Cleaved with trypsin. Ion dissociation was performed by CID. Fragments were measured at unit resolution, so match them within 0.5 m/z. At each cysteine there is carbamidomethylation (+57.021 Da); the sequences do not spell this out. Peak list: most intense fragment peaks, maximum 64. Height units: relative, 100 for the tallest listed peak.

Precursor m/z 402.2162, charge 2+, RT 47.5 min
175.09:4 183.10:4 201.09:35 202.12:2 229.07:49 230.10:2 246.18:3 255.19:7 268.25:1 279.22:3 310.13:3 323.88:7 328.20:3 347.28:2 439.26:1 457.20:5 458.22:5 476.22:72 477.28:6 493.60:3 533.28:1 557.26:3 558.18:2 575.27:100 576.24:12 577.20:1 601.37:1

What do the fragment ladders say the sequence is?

The precursor appears at m/z 402.2162 with charge 2+; its neutral mass is 802.418 Da.

y series, C-terminal residue first, counted from water plus a proton (19.018):
y1 175.09: +156.07 = R
y2 246.18: +71.09 = A
y3 347.28: +101.10 = T
y4 476.22: +128.94 = E
y5 575.27: +99.05 = V
How far from the last y ion to MH+? 228.16 = possibly D + L/I, or E + V, or M + P, or N + N (order not shown)

We read the b series from the N-terminus, starting from a proton (1.007):
b2 229.07: +228.06 = possibly D + L/I, or E + V, or M + P, or N + N (order not shown)
b3 328.20: +99.13 = V
b4 457.20: +129.00 = E
The last b ion falls 328.21 short of MH+ minus water, which corresponds to a stretch of undetermined residues

Putting the steps together: (228.06 Da)VETAR. This is not a full sequence.

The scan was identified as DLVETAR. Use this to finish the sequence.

- DL: calculated 228.111, observed 228.06
Calculated mass 802.418 Da; observed 802.418 Da.

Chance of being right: 99%
Annotated peaks:
ion	m/z
y1+	175.09
a2+	201.09
b2+	229.07
y2+	246.18
b3-H2O+	310.13
b3+	328.20
y3+	347.28
b4+	457.20
y4-H2O+	458.22
y4+	476.22
y4+ 13C	477.28
y5-H2O+	557.26
y5+	575.27
y5+ 13C	576.24